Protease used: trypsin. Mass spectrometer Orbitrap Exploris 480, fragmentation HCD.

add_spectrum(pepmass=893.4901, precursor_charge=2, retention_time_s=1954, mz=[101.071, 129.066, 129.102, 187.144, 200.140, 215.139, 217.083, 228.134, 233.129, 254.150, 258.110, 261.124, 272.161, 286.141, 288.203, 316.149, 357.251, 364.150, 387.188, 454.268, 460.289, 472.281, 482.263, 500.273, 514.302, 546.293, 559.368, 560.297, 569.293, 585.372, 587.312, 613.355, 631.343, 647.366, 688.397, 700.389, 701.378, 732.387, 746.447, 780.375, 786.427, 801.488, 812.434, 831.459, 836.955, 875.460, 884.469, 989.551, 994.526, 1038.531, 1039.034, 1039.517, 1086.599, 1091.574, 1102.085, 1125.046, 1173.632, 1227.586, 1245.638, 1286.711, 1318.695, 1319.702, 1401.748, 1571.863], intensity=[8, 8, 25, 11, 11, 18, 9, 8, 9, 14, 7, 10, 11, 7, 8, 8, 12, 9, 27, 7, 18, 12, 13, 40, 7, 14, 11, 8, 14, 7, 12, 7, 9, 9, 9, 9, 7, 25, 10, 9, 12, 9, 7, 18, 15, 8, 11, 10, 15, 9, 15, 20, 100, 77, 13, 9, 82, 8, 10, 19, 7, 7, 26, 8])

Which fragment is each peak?
460.289	y4
688.397	y6
801.488	y7
989.551	y9
1086.599	y10
1173.632	y11
587.312	y11++
1286.711	y12
1401.748	y13
701.378	y13++
1571.863	y15
786.427	y15++
836.955	y16++
215.139	b2
272.161	b3
500.273	b5
613.355	b6
700.389	b7
129.102	y1-H2O
254.150	b3-H2O
482.263	b5-H2O
187.144	a2
472.281	a5
286.141	internal GLD
316.149	internal DIS
387.188	internal TGLD
101.071	Imm-Q

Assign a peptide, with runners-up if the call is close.
ITGLDISPGMLEVGKQK (90%)
Apparently also in the isolation window: AKIELSSSAQTEINLPYVTATASGPK (3+, m/z 892.81): b2 200.140, y7 631.343, y8 732.387, y9 831.459, y10 994.526, y11 1091.574, b12 1245.638, y13 1318.695